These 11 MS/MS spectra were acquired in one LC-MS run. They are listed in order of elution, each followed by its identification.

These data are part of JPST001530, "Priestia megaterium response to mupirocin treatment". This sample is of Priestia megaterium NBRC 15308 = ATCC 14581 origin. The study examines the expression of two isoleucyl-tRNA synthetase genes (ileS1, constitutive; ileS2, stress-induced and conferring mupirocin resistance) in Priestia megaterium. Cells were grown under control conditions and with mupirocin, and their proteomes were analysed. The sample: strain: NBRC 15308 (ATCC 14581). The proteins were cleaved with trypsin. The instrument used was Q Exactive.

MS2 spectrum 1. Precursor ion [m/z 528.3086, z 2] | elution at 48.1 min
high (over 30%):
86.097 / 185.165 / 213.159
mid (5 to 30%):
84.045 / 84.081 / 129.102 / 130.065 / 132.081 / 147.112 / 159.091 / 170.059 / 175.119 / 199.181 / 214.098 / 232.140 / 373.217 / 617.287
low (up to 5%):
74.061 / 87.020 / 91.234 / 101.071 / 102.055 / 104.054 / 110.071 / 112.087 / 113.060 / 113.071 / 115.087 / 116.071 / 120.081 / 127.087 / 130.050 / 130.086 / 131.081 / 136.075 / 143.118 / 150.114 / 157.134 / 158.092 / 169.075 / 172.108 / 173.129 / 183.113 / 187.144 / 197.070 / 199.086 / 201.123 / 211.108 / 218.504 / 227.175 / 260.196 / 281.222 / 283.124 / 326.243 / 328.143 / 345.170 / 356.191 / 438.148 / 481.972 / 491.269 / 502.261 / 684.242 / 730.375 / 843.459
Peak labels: 175.119 y1 | 373.217 y3 | 502.261 y4 | 617.287 y5 | 730.375 y6 | 843.459 y7 | 213.159 b2 | 326.243 b3 | 158.092 y1-NH3 | 356.191 y3-NH3 | 185.165 a2 | 199.181 int LI-CO | 227.175 int LI | 74.061 imm T | 84.045 imm E-H2O | 86.097 imm L/I | 102.055 imm E | 112.087 imm R-NH3
Call: VLILDEPTR - probable
Modified residues: none; Precursor mass error: +0.4 ppm; Intensity explained: 56%

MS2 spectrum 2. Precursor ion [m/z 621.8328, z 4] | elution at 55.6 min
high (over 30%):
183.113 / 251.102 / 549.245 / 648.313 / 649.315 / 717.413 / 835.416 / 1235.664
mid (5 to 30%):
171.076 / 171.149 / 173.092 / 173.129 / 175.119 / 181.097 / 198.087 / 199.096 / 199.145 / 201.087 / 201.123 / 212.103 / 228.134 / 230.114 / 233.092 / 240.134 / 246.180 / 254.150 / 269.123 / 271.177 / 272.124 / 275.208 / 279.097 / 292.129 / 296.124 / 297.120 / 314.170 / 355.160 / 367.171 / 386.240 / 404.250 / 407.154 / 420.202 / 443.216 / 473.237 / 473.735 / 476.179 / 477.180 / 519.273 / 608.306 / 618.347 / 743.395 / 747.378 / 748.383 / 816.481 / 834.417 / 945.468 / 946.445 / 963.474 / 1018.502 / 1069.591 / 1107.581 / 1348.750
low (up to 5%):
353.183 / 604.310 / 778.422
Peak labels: 275.208 y2 | 404.250 y3 | 519.273 y4 | 618.347 y5 | 717.413 y6 | 816.481 y7 | 1235.664 y11 | 1348.750 y12 | 201.123 b2 | 386.240 y3-H2O | 183.113 b2-H2O | 254.150 b3-H2O | 173.129 a2 | 228.134 int GGI | 272.124 int AAE | 292.129 int GAY | 314.170 int VVD | 367.171 int TQH | 443.216 int VVDE
Call: VTAAEAGGITQHIGAYQVVVDEKK - probable
Modified residues: none; Precursor mass error: +0.0 ppm; Intensity explained: 31%
Probable co-eluting peptide: DYQSVVENMR (2+), giving 175.119 y1 | 279.097 b2 | 407.154 b3 | 420.202 y3 | 549.245 y4 | 648.313 y5 | 747.378 y6 | 834.417 y7

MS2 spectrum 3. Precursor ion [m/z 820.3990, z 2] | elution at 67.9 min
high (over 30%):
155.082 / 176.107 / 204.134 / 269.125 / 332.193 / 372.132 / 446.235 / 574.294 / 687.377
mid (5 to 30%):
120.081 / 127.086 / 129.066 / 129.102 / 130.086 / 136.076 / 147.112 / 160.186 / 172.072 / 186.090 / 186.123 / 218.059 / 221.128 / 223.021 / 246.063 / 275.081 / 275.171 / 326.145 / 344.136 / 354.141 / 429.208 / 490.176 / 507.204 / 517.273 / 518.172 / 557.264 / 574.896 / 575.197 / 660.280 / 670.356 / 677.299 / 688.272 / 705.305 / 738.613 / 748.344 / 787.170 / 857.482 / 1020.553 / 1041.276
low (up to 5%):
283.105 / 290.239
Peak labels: 147.112 y1 | 204.134 y2 | 275.171 y3 | 332.193 y4 | 446.235 y5 | 517.273 y6 | 574.294 y7 | 687.377 y8 | 857.482 y10 | 1020.553 y11 | 129.102 y1-H2O | 130.086 y1-NH3 | 186.123 y2-H2O | 429.208 y5-NH3 | 557.264 y7-NH3 | 670.356 y8-NH3 | 221.128 a2 | 127.086 int PG-CO | 129.066 int GA | 155.082 int PG | 172.072 int GN | 218.059 int NC | 269.125 int PGN | 275.081 int GNC | 372.132 int PGNC | 120.081 imm F | 136.076 imm Y
Call: FTPGNCYGLIGANGAGK - secure
Modified residues: none; Precursor mass error: +0.6 ppm; Intensity explained: 72%

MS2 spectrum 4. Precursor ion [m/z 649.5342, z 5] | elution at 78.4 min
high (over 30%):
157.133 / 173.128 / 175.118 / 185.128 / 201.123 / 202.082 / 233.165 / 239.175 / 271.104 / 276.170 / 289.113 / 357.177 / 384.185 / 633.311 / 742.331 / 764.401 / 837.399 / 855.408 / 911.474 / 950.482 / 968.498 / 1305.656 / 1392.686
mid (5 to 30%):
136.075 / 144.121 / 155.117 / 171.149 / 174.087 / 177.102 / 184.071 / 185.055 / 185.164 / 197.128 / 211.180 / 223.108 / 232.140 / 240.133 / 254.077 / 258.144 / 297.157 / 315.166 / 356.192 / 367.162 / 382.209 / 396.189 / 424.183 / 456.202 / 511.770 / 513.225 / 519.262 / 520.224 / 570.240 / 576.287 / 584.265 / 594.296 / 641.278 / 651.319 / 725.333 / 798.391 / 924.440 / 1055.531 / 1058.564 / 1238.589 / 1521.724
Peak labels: 175.118 y1 | 576.287 y9 2+ | 1305.656 y11 | 1392.686 y12 | 1521.724 y13 | 185.128 b2 | 511.770 b11 2+ | 157.133 a2 | 136.075 imm Y
Call: ALAAGGHTVMLGSLLAGTTESPGETEIYQGRR - probable
Modified residues: none; Precursor mass error: -0.2 ppm; Intensity explained: 18%

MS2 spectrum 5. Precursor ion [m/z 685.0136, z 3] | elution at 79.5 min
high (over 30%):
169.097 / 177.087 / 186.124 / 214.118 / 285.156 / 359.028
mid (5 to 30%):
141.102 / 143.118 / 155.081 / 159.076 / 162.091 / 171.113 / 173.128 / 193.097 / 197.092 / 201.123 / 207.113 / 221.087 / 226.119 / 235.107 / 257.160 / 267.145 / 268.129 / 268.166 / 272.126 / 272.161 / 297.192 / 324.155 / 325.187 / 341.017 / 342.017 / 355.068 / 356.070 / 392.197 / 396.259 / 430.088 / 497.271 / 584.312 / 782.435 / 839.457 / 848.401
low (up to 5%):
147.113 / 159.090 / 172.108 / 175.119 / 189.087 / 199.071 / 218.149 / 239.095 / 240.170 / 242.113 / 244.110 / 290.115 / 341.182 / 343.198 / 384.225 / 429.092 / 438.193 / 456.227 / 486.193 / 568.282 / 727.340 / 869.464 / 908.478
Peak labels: 177.087 y2 | 324.155 y3 | 214.118 b2 | 285.156 b3 | 384.225 b4 | 159.076 y2-H2O | 197.092 b2-NH3 | 267.145 b3-H2O | 268.129 b3-NH3 | 186.124 a2 | 257.160 a3 | 143.118 int VA-CO | 155.081 int GP | 171.113 int VA | 173.128 int VT-CO | 189.087 int TS | 201.123 int VT | 207.113 int SF-CO | 235.107 int SF | 268.166 int PGI | 272.161 int AVT | 290.115 int TMG | 325.187 int GPGI | 343.198 int KVD | 396.259 int PGIK
Call: NVAVTSTMGPGIKVDTASFSA - probable
Modified residues: none; Precursor mass error: -0.4 ppm; Intensity explained: 63%

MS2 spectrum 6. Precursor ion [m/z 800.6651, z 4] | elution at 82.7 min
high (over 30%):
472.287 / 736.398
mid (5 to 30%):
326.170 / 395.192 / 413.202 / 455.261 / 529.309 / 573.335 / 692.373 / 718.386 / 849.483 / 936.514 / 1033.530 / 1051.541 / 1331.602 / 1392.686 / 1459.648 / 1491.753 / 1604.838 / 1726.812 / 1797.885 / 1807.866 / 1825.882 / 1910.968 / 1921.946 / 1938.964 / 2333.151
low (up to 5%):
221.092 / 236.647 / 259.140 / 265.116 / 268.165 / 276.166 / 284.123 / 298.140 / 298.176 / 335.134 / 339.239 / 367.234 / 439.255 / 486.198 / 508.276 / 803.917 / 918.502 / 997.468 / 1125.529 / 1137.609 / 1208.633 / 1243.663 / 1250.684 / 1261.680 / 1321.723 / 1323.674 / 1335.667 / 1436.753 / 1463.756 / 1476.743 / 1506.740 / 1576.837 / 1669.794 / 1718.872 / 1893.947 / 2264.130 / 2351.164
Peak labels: 276.166 y2 | 472.287 y4 | 236.647 y4 2+ | 573.335 y5 | 736.398 y6 | 849.483 y7 | 936.514 y8 | 1051.541 y9 | 1261.680 y11 | 221.092 b2 | 335.134 b3 | 1331.602 b12 | 1459.648 b13 | 1669.794 b15 | 1726.812 b16 | 1825.882 b17 | 1938.964 b18 | 2264.130 b21 | 2351.164 b22 | 259.140 y2-NH3 | 455.261 y4-NH3 | 718.386 y6-H2O | 918.502 y8-H2O | 1033.530 y9-H2O | 1243.663 y11-H2O | 486.198 b5-NH3 | 1807.866 b17-H2O | 1921.946 b18-NH3 | 2333.151 b22-H2O | 1797.885 a17 | 1910.968 a18 | 265.116 int YT | 268.165 int PIG | 284.123 int PAD | 298.176 int TPV | 326.170 int PID | 367.234 int PIGV | 413.202 int PIDS | 439.255 int LPID
Call: GYNPADANKREDQPIGVLPIDSIYTPVTR - secure
Modified residues: none; Precursor mass error: +0.1 ppm; Intensity explained: 76%

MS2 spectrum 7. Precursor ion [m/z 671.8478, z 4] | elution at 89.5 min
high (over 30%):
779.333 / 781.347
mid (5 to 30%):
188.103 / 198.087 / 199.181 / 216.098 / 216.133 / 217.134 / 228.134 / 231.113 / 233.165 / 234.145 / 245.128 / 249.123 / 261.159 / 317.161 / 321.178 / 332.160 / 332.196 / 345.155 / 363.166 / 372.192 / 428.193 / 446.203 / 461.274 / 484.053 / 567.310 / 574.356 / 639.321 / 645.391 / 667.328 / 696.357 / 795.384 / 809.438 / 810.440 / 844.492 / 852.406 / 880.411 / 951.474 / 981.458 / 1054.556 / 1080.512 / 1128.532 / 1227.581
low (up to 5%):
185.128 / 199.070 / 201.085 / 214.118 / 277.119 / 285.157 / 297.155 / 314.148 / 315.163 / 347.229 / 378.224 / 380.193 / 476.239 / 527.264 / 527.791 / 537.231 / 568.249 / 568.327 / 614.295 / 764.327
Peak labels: 234.145 y2 | 347.229 y3 | 461.274 y4 | 574.356 y5 | 645.391 y6 | 844.492 y8 | 245.128 b2 | 568.249 b5 | 667.328 b6 | 795.384 b7 | 852.406 b8 | 951.474 b9 | 476.239 b9 2+ | 1080.512 b10 | 1227.581 b11 | 614.295 b11 2+ | 216.133 y2-H2O | 378.224 y7-H2O 2+ | 217.134 a2 | 285.157 int GVQ | 332.196 int FIA | 380.193 int IEH
Call: MIEHGVQGVEFIAVNTDAQALNLSK - secure
Modified residues: none; Precursor mass error: -0.7 ppm; Intensity explained: 32%

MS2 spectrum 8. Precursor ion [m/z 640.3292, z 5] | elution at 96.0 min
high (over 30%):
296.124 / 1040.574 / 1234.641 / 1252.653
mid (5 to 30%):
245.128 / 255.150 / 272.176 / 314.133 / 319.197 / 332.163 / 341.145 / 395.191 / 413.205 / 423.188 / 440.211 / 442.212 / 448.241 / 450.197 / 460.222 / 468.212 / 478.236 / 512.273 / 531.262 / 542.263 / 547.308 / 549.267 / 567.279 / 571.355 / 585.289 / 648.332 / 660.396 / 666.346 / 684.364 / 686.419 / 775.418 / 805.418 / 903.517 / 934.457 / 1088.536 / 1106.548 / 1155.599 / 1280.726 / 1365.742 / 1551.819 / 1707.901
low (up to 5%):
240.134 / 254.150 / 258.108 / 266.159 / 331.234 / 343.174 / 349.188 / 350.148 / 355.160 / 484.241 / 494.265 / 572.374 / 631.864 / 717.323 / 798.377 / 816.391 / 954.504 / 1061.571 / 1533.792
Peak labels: 319.197 y3 | 448.241 y4 | 547.308 y5 | 660.396 y6 | 775.418 y7 | 903.517 y8 | 1040.574 y9 | 1155.599 y10 | 1252.653 y11 | 1365.742 y12 | 1551.819 y13 | 1707.901 y15 | 954.504 y17 2+ | 484.241 b5 | 585.289 b6 | 684.364 b7 | 512.273 y9-NH3 2+ | 1234.641 y11-H2O | 1533.792 y13-H2O | 254.150 b3-H2O | 567.279 b6-H2O | 666.346 b7-H2O | 245.128 int FP | 258.108 int AEG | 266.159 int HK | 296.124 int PDT-H2O | 314.133 int PDT | 332.163 int PFS | 343.174 int GVW | 350.148 int PDH | 413.205 int PDTV | 460.222 int PFSQ
Call: VTAPDTVFPFSQAEGVWLPDHKDIVETAK - secure
Modified residues: none; Precursor mass error: +0.5 ppm; Intensity explained: 69%

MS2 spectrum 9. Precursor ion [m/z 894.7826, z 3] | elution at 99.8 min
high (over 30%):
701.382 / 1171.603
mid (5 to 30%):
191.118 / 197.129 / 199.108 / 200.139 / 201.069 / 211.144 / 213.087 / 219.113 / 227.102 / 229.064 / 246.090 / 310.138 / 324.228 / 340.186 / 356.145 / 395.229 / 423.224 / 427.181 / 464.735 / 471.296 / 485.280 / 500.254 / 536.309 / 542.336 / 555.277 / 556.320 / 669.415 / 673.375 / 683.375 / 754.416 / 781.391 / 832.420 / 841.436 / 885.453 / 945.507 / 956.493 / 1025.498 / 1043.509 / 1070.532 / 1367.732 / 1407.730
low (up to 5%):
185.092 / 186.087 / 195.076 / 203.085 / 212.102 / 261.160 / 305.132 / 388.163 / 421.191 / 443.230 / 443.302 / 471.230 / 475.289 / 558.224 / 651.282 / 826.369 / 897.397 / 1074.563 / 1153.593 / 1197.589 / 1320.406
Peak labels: 475.289 y4 | 701.382 y6 | 832.420 y7 | 945.507 y8 | 1074.563 y9 | 1171.603 y10 | 1367.732 y12 | 246.090 b2 | 781.391 b7 | 683.375 y6-H2O | 1153.593 y10-H2O | 229.064 b2-NH3 | 651.282 b6-NH3 | 310.138 int PDP | 324.228 int PII | 340.186 int PEI | 356.145 int PEE | 388.163 int AMAN | 421.191 int FAMA | 423.224 int PDPI | 427.181 int PEEA | 471.230 int PEIM | 471.296 int PIIF | 536.309 int PDPII | 542.336 int PIIFA | 555.277 int PEEAK | 673.375 int PIIFAM
Call: MNPDPIIFAMANPVPEIMPEEAKK - probable
Modified residues: none; Precursor mass error: -0.3 ppm; Intensity explained: 61%

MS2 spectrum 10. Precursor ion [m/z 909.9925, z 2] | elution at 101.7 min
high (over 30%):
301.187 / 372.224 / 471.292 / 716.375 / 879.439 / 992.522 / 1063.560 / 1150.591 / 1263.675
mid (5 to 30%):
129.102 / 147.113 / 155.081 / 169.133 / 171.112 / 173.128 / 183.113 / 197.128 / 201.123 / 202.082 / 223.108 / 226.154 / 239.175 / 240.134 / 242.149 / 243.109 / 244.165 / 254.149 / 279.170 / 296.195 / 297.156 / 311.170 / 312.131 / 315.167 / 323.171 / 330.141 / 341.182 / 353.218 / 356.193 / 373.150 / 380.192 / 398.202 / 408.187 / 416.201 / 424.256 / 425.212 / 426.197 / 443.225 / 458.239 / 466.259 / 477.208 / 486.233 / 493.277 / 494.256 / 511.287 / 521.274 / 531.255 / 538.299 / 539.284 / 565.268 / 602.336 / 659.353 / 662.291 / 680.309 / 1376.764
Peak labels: 147.113 y1 | 244.165 y2 | 301.187 y3 | 372.224 y4 | 471.292 y5 | 602.336 y6 | 659.353 y7 | 716.375 y8 | 879.439 y9 | 992.522 y10 | 1063.560 y11 | 1150.591 y12 | 1263.675 y13 | 1376.764 y14 | 171.112 b2 | 242.149 b3 | 356.193 b4 | 443.225 b5 | 129.102 y1-H2O | 226.154 y2-H2O | 425.212 b5-H2O | 426.197 b5-NH3 | 538.299 b6-H2O | 539.284 b6-NH3 | 155.081 int GP | 173.128 int SL-CO | 183.113 int SL-H2O | 201.123 int SL | 202.082 int NS | 243.109 int GAN | 297.156 int NSL-H2O | 315.167 int NSL | 330.141 int GANS
Call: LGANSLLSAIYGGMVAGPK - secure
Modified residues: none; Precursor mass error: -0.3 ppm; Intensity explained: 68%

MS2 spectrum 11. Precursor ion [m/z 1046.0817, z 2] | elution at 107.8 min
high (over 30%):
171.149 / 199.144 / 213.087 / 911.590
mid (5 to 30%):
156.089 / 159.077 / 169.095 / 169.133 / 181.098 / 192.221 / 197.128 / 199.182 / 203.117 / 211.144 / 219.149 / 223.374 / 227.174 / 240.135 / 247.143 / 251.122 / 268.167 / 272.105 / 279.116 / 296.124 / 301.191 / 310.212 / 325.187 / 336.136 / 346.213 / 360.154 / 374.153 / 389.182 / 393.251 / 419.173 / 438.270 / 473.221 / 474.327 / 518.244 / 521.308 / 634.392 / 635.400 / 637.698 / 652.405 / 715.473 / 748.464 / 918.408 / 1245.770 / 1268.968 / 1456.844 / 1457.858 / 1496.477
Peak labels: 474.327 y4 | 715.473 y6 | 911.590 y8 | 1456.844 y13 | 199.144 b2 | 346.213 b3 | 171.149 a2 | 310.212 int PVL | 336.136 int FMG | 360.154 int PDF | 438.270 int PVLQ | 652.405 int PVLQTL | 1457.858 y13 13C
Call: VVFMGTPDFSVPVLQTLLK - probable
Modified residues: none; Precursor mass error: +0.1 ppm; Intensity explained: 46%